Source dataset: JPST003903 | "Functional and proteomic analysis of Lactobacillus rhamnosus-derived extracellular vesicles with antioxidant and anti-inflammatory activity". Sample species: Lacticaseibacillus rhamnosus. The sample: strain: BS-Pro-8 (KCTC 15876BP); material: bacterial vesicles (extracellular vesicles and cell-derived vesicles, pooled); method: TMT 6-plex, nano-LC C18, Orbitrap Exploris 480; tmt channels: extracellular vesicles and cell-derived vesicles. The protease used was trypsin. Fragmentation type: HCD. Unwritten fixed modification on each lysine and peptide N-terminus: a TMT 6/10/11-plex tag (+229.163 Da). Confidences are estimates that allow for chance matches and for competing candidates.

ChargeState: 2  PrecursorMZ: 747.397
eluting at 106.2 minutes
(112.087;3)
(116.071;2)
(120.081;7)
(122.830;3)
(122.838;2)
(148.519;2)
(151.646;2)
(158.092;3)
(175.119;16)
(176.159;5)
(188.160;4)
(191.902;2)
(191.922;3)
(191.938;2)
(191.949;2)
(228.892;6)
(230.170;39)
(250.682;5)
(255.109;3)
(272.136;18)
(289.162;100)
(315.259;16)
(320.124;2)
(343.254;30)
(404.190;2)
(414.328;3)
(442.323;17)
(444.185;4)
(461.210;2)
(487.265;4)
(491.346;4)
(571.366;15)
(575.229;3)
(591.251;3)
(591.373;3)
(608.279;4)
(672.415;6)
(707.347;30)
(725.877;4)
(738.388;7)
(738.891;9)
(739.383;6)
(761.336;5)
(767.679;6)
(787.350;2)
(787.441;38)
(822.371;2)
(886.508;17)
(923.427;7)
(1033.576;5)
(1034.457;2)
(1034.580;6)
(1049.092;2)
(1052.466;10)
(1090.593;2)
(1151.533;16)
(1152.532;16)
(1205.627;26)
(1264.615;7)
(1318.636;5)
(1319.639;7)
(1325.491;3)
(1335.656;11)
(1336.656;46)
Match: LVETDVFGDNR
Estimated confidence: near certain
PTMs: only the fixed ones | Theoretical neutral mass: 1492.7725 Da | Share of listed intensity explained: 75% | Bond coverage: 10 of 10 | Measured neutral mass: 1492.779 Da | Residues the ladder does not order: none
Interpreted peaks: 112.087 is immonium R-NH3, 120.081 is immonium F, 158.092 is y1-NH3, 175.119 is y1, 230.170 is tag ion, 272.136 is y2-NH3, 289.162 is y2, 315.259 is a1, 320.124 is int FGD, 343.254 is b1, 404.190 is y3, 414.328 is a2, 442.323 is b2, 444.185 is y4-NH3, 461.210 is y4, 571.366 is b3, 591.251 is y5-NH3, 608.279 is y5, 672.415 is b4, 707.347 is y6, 738.388 is precursor-H2O^2, 738.891 is precursor-H2O^2 isotope, 787.441 is b5, 822.371 is y7, 886.508 is b6, 923.427 is y8, 1033.576 is b7, 1034.457 is y9-H2O, 1034.580 is b7 isotope, 1052.466 is y9, 1090.593 is b8, 1151.533 is y10, 1152.532 is y10 isotope, 1205.627 is b9